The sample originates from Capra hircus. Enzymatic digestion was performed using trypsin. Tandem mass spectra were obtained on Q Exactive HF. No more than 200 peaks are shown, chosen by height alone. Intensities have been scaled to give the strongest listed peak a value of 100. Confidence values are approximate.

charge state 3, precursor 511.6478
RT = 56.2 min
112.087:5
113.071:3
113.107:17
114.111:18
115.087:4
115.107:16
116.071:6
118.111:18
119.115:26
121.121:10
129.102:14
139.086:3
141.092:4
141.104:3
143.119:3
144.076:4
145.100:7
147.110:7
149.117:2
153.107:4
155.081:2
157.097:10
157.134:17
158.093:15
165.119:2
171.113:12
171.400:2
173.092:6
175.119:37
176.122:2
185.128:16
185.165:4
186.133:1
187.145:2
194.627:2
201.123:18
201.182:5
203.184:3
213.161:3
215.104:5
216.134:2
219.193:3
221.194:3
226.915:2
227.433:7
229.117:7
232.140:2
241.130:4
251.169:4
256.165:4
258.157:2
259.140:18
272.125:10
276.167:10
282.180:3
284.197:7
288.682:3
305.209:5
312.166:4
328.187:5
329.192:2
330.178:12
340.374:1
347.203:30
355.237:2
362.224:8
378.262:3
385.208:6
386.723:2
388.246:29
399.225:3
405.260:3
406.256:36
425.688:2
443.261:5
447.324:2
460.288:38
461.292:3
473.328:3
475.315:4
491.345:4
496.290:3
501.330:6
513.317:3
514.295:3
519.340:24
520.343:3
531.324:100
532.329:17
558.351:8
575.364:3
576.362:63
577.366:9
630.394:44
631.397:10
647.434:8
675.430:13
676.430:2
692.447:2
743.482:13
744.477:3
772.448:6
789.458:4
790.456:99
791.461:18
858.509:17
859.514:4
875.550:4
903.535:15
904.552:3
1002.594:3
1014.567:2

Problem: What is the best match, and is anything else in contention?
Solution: [+304.2054]-TLGVDLVALATR
Certainty: firm

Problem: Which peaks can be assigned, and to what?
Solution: 112.087 imm R-NH3, 113.107 tag reporter, 114.111 tag reporter, 115.107 tag reporter, 118.111 tag reporter, 119.115 tag reporter, 121.121 tag reporter, 129.102 int(GV-CO), 143.119 int(LG-CO), 155.081 int(AT-H2O), 157.097 int(GV), 157.134 int(AL-CO), 158.093 y_1-NH3, 171.113 int(LG), 173.092 int(AT), 175.119 y_1, 176.122 y_1 isotope, 185.128 int(AL), 185.165 int(LV-CO), 186.133 int(AL) isotope, 201.123 int(DL-CO), 213.161 int(LV), 215.104 int(VD), 229.117 int(DL), 256.165 int(ALA), 258.157 y_2-H2O, 259.140 y_2-NH3, 272.125 int(GVD), 276.167 y_2, 284.197 int(LVA), 328.187 int(VDL), 329.192 y_3-H2O, 330.178 y_3-NH3, 347.203 y_3, 378.262 a_1, 385.208 int(LGVD), 399.225 int(DLVA), 406.256 b_1, 443.261 y_4-NH3, 460.288 y_4, 461.292 y_4 isotope, 491.345 a_2, 501.330 b_2-H2O, 513.317 y_5-H2O, 514.295 y_5-NH3, 519.340 b_2, 520.343 b_2 isotope, 531.324 y_5, 532.329 y_5 isotope, 558.351 b_3-H2O, 576.362 b_3, 577.366 b_3 isotope, 630.394 y_6, 631.397 y_6 isotope, 647.434 a_4, 675.430 b_4, 676.430 b_4 isotope, 743.482 y_7, 772.448 b_5-H2O, 790.456 b_5, 791.461 b_5 isotope, 858.509 y_8, 859.514 y_8 isotope, 875.550 a_6, 903.535 b_6, 1002.594 b_7

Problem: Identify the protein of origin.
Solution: Multifunctional protein CAD (CAD, A0A452FN95), residues 1229 to 1240; it is shared, with other genes numbering 7.

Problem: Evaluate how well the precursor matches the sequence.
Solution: By calculation the m/z is 511.6486, which means an error of -1.6 ppm.

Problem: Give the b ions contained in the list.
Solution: b1, b2, b3, b4, b5, b6 and b7.